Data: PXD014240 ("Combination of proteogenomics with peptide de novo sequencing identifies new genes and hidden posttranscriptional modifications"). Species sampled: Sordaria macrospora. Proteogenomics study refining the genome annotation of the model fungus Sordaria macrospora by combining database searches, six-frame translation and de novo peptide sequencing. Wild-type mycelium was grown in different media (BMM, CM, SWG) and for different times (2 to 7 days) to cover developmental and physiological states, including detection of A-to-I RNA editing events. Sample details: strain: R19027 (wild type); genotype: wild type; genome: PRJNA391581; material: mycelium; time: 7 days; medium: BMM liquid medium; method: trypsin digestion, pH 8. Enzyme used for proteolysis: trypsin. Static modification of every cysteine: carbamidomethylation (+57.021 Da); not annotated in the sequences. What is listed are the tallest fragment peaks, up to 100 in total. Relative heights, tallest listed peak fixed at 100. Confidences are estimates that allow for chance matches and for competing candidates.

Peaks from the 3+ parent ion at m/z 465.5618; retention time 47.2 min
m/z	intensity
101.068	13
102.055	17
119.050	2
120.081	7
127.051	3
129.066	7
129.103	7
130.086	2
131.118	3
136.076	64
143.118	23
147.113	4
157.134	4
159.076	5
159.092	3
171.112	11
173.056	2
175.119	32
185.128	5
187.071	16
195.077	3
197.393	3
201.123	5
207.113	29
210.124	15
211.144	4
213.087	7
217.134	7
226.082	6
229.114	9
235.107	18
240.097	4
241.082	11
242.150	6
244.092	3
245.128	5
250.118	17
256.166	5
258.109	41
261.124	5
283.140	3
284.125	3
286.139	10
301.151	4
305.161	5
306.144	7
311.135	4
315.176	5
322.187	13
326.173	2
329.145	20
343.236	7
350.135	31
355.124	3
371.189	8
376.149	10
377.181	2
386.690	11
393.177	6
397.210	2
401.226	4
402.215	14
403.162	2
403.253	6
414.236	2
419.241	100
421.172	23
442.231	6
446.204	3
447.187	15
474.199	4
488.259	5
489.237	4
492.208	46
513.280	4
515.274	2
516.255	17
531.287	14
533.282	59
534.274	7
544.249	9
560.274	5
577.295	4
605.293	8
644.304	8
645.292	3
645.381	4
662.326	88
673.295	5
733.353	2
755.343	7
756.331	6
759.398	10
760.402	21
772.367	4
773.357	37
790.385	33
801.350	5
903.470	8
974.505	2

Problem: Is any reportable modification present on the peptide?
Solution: No, there is none to report.

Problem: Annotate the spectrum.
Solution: y1+ +R 175.119; y2+ +F 322.187; y3+ +P 419.241; y3++ 210.124; y4+ +N 533.282; y5+ +E 662.326; y6+ +Q 790.385; y7+ +L 903.470; y8+ +A 974.505; b2+ +YA 235.107; b3+ +D 350.135; b4+ +A 421.172; b5+ +A 492.208; b6+ +L 605.293; b7+ +Q 733.353; y2-NH3+ 305.161; y3-H2O+ 401.226; y3-NH3+ 402.215; y4-H2O+ 515.274; y4-NH3+ 516.255; y6-H2O+ 772.367; y6-NH3+ 773.357; y6-H2O++ 386.690; b4-H2O+ 403.162; b5-H2O+ 474.199; a2+ 207.113; a4+ 393.177; a6+ 577.295; int. AL-CO 157.134; int. AD-CO 159.076; int. AL 185.128; int. AD 187.071; int. PF-CO 217.134; int. EN-H2O 226.082; int. QE-H2O 240.097; int. LQ 242.150; int. EN 244.092; int. PF 245.128; int. AAL 256.166; int. QE 258.109; int. ADAA 329.145; int. LQE 371.189; int. ALQE 442.231; Imm-E 102.055; Imm-F 120.081; Imm-Y 136.076

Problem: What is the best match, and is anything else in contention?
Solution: YADAALQENPFR, probability 99%

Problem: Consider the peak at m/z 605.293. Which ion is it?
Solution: Ion b6+ is the peak at m/z 605.293: the first 6 residues (YADAAL), charge 1+.

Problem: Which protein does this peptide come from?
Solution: Dipeptidase (SMACR_06589, A0A8S8ZTT7), residues 272 to 283.

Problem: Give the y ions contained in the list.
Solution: y1, y2, y3, y4, y5, y6, y7 and y8.